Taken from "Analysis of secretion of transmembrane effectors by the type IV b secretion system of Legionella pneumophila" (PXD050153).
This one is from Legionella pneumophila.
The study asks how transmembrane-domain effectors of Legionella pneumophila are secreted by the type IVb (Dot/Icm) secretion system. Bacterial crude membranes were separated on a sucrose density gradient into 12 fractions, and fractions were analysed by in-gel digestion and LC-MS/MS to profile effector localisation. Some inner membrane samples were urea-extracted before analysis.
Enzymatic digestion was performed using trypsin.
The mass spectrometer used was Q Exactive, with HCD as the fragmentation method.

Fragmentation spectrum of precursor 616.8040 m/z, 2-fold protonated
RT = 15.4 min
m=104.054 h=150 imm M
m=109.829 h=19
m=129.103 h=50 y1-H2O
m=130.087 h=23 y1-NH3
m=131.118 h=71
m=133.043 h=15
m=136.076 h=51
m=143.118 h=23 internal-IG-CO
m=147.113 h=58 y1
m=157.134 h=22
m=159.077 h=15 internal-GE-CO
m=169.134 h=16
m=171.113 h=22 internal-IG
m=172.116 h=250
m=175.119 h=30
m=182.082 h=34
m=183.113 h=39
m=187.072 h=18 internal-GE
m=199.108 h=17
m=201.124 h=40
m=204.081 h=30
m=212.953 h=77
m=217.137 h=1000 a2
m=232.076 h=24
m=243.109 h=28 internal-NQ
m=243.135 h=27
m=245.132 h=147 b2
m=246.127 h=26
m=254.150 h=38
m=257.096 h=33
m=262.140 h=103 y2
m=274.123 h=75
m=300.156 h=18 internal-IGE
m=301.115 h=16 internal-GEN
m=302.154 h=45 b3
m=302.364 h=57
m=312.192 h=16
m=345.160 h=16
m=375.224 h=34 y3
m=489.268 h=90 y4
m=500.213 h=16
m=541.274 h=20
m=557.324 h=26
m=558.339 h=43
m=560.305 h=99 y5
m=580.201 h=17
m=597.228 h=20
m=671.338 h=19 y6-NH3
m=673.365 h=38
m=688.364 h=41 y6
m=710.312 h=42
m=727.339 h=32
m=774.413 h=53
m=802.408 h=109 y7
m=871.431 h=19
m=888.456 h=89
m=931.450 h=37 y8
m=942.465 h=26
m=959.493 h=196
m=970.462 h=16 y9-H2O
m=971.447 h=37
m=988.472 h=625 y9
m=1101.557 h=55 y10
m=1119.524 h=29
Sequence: MIGENQANIDK (99%)
Modified residues: none
Molecular formula: C50H85N15O19S
Calculated monoisotopic mass: 1231.5867 Da
Mass error: +5.5 ppm
Cleavages seen: 10 of 10
From protein: Peptidase M12B domain-containing protein (JBJ86_13460, A0AAN5T1S5)
Residues: 286-296
Organism: Legionella pneumophila